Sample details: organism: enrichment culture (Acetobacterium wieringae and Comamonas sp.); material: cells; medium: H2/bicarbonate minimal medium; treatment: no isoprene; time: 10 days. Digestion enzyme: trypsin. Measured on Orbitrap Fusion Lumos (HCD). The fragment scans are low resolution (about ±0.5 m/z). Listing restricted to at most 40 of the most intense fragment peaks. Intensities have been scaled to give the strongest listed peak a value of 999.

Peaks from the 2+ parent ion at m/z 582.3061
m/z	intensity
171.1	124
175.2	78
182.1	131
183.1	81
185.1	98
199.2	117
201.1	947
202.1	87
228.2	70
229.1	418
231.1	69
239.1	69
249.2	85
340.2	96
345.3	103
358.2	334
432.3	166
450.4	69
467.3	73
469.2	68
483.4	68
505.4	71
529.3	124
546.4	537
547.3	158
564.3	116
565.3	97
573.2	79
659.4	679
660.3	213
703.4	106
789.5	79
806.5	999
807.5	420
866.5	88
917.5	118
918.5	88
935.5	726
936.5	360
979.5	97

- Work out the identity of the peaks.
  [(175.2, "y1"), (345.3, "y3"), (432.3, "y4"), (546.4, "y5"), (659.4, "y6"), (806.5, "y7"), (935.5, "y8"), (229.1, "b2"), (358.2, "b3"), (505.4, "b4"), (529.3, "y5-NH3"), (789.5, "y7-NH3"), (917.5, "y8-H2O"), (340.2, "b3-H2O"), (201.1, "a2"), (547.3, "y5 M+1"), (660.3, "y6 M+1"), (807.5, "y7 M+1"), (936.5, "y8 M+1")]

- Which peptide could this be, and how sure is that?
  {"DLEFLNSGIR": 0.99}

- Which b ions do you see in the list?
  b2, b3 and b4.

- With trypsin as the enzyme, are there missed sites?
  Missed cleavages: none.

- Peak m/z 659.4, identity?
  The signal at m/z 659.4 corresponds to y6, namely the last 6 residues (LNSGIR), charge 1+.